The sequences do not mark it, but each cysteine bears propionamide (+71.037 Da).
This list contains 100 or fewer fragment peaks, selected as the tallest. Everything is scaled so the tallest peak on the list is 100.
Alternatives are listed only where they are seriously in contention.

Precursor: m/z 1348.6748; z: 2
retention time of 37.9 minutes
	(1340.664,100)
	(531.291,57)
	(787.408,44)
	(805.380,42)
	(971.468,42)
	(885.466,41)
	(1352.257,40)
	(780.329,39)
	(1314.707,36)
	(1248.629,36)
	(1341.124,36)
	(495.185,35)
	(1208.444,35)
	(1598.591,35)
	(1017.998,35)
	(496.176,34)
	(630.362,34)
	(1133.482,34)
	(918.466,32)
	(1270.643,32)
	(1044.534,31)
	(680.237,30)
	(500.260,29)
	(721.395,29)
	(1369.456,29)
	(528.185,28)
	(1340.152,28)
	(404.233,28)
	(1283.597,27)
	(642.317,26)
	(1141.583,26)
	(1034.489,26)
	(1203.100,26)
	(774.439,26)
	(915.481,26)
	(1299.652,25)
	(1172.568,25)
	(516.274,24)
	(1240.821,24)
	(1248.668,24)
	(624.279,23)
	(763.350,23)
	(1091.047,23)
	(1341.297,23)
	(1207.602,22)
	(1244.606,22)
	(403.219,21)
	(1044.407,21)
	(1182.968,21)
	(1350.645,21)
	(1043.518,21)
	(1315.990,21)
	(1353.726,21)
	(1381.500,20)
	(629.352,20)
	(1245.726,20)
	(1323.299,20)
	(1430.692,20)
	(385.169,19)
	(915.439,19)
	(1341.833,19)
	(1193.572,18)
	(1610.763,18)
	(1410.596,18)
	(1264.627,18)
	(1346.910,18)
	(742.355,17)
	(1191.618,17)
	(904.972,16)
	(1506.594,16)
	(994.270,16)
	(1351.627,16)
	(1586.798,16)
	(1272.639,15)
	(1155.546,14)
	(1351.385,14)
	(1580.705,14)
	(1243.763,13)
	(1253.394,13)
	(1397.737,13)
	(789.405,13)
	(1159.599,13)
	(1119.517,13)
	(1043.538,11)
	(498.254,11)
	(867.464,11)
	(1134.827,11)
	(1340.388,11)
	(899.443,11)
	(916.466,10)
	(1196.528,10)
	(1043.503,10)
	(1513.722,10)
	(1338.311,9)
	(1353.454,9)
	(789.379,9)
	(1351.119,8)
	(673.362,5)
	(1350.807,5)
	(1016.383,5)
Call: SDLSLIQQQQQQQQQQQQQQKQ - tentative
Precursor neutral mass: 2695.335 Da
Identified fragments: 531.291: y4; 787.408: y6; 885.466: b8; 1340.152: p-NH3 2+; 642.317: y5-NH3; 1141.583: b10; 1034.489: y16 2+; 915.481: y7; 1299.652: y10; 516.274: b5; 1091.047: y17 2+; 1043.518: y8; 629.352: b6; 385.169: b4-H2O; 498.254: b5-H2O; 867.464: b8-H2O

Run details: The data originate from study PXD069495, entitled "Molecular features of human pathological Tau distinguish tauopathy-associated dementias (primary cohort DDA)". This sample is of Homo sapiens origin. Sample conditions: material: cerebral cortex; clinical group: chronic traumatic encephalopathy; extract: sarkosyl-insoluble fraction. The protease here was trypsin. Spectra were acquired on timsTOF Pro.